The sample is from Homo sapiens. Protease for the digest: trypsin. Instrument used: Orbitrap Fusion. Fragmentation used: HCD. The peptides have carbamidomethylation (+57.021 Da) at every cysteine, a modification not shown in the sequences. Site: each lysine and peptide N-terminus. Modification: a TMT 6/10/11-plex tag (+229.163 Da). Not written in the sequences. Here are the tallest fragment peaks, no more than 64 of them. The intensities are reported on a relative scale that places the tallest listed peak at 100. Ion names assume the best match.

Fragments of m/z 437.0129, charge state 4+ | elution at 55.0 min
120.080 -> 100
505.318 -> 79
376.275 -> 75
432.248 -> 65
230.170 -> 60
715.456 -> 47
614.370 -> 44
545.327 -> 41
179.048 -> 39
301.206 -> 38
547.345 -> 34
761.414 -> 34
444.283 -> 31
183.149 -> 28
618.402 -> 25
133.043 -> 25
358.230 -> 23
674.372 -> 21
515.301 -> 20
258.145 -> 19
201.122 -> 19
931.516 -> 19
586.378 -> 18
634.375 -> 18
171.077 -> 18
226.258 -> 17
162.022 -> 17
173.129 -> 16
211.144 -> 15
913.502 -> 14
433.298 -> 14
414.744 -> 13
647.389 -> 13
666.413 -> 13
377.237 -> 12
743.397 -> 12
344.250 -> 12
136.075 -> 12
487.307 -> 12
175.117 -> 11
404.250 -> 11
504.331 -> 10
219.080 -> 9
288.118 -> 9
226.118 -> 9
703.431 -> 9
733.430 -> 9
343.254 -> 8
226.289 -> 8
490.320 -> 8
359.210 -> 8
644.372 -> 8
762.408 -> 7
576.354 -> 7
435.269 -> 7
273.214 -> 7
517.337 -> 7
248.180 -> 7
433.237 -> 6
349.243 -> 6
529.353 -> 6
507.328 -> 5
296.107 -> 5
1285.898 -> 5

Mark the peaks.
tag ion: 230.170
internal SIG: 258.145
a1: 273.214
b1: 301.206
y4++: 358.230
y1: 376.275
a2: 404.250
b2: 432.248
y2-H2O: 487.307
y2: 505.318
a3: 517.337
b3: 545.327
y3: 618.402
b4: 674.372
y4: 715.456
b5-H2O: 743.397
b5: 761.414
b7-H2O: 913.502
b7: 931.516

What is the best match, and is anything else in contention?
- AMLESIGVPLEK - 99%

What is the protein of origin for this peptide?
Tyrosine--tRNA ligase, cytoplasmic (YARS1, P54577), residues 103 to 114.

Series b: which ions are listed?
b1, b2, b3, b4, b5 and b7.